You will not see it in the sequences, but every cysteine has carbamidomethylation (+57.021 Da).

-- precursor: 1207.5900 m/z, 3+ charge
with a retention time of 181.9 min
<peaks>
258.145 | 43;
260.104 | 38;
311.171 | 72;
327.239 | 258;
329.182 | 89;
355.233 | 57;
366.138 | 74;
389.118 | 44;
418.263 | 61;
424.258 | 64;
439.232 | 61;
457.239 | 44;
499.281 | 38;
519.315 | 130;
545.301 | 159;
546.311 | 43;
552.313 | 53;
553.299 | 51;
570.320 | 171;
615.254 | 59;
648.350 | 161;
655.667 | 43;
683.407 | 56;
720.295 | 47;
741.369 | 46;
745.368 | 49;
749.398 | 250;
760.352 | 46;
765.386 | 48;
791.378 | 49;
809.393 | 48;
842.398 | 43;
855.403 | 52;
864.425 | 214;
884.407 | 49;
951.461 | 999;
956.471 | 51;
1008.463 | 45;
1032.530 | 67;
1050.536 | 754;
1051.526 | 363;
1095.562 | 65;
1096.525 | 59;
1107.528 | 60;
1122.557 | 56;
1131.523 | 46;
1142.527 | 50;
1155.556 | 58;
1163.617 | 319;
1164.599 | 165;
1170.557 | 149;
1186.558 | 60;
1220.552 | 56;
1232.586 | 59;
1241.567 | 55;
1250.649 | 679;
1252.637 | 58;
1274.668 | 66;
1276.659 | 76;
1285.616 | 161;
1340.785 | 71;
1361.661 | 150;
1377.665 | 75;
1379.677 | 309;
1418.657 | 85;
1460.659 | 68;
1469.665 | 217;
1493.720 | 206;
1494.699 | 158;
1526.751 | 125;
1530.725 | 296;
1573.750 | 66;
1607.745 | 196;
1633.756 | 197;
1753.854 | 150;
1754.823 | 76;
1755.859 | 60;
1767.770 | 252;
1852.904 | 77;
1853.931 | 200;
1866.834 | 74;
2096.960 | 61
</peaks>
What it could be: {"LAGLSQITNQLHTFN[+0.9840]DVCNNESLVSDTETSIAK": "55%", "LAGLSQITN[+0.9840]QLHTFNDVCNNESLVSDTETSIAK": "15%", "LAGLSQITNQ[+0.9840]LHTFNDVCNNESLVSDTETSIAK": "10%", "LAGLSQITNQLHTFNDVCNNESLVSDTETSIAK at M+1": "10%"}
Source protein: Ubiquitin carboxyl-terminal hydrolase 34 (USP34, Q70CQ2) | Observed mass: 3619.748 Da
Ions assigned, assuming the first: 418.263 y4; 519.315 y5; 648.350 y6; 749.398 y7; 864.425 y8; 951.461 y9; 1050.536 y10; 1163.617 y11; 1250.649 y12; 1379.677 y13; 1493.720 y14; 1607.745 y15; 884.407 y16 2+; 2096.960 y19; 1241.567 y22 2+; 1469.665 y26 2+; 1633.756 y29 2+; 355.233 b4; 570.320 b6; 683.407 b7; 1853.931 b17; 1032.530 y10-H2O; 1361.661 y13-H2O; 1460.659 y26-H2O 2+; 424.258 b5-H2O; 552.313 b6-H2O; 553.299 b6-NH3; 1220.552 b22-H2O 2+; 327.239 a4; 258.145 internal GLS; 260.104 internal VC; 311.171 internal LSQ-H2O; 329.182 internal LSQ; 457.239 internal QITN

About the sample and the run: The biological source of the sample is Homo sapiens. The proteins were cleaved with trypsin. Fragmented by HCD.